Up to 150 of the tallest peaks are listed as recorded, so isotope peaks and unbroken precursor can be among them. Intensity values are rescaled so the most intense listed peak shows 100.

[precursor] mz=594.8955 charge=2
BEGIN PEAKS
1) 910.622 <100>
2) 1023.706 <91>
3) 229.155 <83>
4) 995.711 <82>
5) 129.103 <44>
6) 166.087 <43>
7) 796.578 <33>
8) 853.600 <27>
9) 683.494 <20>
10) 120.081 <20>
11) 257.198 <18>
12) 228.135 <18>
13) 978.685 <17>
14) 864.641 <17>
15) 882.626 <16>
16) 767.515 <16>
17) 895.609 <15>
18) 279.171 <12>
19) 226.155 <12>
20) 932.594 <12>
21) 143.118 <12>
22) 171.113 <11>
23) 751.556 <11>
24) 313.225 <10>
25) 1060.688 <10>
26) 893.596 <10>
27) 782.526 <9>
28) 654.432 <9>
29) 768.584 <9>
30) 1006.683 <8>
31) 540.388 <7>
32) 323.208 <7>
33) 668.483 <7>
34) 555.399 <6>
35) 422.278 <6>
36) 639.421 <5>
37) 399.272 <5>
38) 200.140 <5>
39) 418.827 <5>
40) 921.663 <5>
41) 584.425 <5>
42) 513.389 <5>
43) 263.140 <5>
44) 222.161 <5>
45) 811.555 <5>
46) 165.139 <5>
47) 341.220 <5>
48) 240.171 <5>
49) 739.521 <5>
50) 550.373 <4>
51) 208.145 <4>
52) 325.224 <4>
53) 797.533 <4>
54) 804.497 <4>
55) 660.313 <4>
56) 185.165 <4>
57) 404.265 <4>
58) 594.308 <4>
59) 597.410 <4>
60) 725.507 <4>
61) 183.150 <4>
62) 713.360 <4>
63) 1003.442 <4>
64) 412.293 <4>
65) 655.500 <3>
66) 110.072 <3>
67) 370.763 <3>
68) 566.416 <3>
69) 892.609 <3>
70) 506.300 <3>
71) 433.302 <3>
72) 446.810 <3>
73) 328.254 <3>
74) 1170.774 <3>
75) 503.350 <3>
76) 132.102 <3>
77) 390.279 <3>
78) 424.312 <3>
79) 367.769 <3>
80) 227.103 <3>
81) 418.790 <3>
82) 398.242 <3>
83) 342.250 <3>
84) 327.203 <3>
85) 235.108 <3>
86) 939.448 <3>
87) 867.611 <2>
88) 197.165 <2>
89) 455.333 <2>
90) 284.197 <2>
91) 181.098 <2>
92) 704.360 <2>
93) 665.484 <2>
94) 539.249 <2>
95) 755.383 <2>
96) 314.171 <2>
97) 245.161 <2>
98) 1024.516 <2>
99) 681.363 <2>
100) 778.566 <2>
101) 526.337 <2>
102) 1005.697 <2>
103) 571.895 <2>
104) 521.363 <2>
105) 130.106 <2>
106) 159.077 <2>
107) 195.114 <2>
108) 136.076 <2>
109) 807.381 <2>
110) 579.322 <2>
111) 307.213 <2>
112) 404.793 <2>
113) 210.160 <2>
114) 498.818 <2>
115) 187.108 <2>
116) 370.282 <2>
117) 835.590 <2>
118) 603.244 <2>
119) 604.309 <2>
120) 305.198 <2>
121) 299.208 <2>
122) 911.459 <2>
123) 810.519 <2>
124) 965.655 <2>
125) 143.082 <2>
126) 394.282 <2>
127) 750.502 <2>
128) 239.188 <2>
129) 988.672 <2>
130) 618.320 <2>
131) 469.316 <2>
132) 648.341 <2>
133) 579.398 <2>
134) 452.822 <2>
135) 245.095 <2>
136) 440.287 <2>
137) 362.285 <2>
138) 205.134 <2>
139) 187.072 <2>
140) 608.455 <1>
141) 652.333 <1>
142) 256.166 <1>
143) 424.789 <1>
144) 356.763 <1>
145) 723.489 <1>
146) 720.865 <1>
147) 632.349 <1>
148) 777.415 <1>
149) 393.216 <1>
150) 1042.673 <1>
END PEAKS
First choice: KKKKAVIGGIF - very strong, 99%
Molecular formula: C57H101N15O12
Bond coverage: 10 of 10
Protein match: Small ribosomal subunit protein uS3 (rps-3, P48152)
Location: 9-19
Taxon: Caenorhabditis elegans
Residues the ladder does not order: none
Ions assigned: 120.081 = imm F, 143.118 = int(AV-CO), 166.087 = y1, 171.113 = int(AV), 200.140 = int(KA), 228.135 = int(IGG), 239.188 = b2-H2O, 240.171 = b2-NH3, 257.198 = b2, 279.171 = y2, 284.197 = int(AVI), 299.208 = int(KAV), 327.203 = int(VIGG), 341.220 = int(AVIG), 342.250 = b6^2, 390.279 = b7-NH3^2, 393.216 = y4, 412.293 = int(KAVI), 418.790 = b8-NH3^2, 446.810 = b9-H2O^2, 503.350 = b10-H2O^2, 506.300 = y5, 513.389 = b4, 566.416 = b5-H2O, 584.425 = b5, 655.500 = a6, 665.484 = b6-H2O, 683.494 = b6, 768.584 = a7, 778.566 = b7-H2O, 796.578 = b7, 804.497 = y8, 835.590 = b8-H2O, 853.600 = b8, 882.626 = a9, 892.609 = b9-H2O, 893.596 = b9-NH3, 910.622 = b9, 932.594 = y9, 995.711 = a10, 1005.697 = b10-H2O, 1006.683 = b10-NH3, 1023.706 = b10, 1060.688 = y10

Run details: The sample under study is from Caenorhabditis elegans. Sample conditions: strain: syp-4::ha(ie29); gfp::cosa-1(meIs8); genotype: HA-tagged SYP-4, GFP-tagged COSA-1; material: meiotic nuclei from germline; time: young adult (48 hours after L1); medium: peptone-enriched nematode growth medium with E. coli OP50; treatment: bait: anti-HA antibody (SYP-4::HA); extract: anti-HA immunoprecipitation, in-gel digestion. Proteins were subjected to digestion with chymotrypsin.